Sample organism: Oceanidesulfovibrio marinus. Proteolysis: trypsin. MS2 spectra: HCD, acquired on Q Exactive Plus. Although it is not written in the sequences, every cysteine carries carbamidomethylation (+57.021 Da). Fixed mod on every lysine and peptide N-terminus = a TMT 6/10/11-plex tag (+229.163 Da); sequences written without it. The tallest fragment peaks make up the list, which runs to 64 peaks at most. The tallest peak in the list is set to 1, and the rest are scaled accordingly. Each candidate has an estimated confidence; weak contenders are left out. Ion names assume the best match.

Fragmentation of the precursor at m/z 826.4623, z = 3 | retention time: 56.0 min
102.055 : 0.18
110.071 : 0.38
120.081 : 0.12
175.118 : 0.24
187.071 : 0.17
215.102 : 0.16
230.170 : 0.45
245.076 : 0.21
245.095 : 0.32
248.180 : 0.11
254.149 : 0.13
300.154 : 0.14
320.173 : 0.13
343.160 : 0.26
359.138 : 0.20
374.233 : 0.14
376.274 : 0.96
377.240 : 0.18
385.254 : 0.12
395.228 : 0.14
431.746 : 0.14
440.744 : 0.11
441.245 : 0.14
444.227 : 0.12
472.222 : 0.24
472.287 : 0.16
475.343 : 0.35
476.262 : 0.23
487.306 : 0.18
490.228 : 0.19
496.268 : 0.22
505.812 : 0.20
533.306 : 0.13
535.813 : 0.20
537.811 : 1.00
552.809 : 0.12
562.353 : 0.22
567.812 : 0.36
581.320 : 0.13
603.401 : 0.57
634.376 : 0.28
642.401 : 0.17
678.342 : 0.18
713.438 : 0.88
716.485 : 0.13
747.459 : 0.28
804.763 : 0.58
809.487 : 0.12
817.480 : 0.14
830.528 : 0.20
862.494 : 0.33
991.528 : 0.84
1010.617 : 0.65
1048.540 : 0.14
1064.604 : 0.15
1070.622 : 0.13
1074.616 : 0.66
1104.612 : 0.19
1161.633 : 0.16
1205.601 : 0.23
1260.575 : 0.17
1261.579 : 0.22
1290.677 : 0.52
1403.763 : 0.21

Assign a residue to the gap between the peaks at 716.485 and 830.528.
The two peaks differ by 114.043; this matches asparagine (N), residue mass 114.043.

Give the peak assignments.
102.055 (Imm-E); 120.081 (Imm-F); 187.071 (GE internal); 230.170 (intact tag); 245.076 (DE internal); 245.095 (PM(ox) internal); 300.154 (EIG internal); 359.138 (PM(ox)N internal); 376.274 (y1); 472.222 (IPM(ox)N internal); 475.343 (y2); 487.306 (b3); 505.812 (y7-CH4SO^2+); 537.811 (y7^2+); 603.401 (y3); 634.376 (b4); 716.485 (y4); 747.459 (b5); 830.528 (y5); 862.494 (b6); 991.528 (b7); 1010.617 (y7-CH4SO); 1074.616 (y7); 1104.612 (b8); 1161.633 (b9); 1290.677 (b10); 1403.763 (b11)

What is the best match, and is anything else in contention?
GTVFLDEIGEIPM(ox)NIQVK [very strong, 99%]

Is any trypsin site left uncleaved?
No site was missed.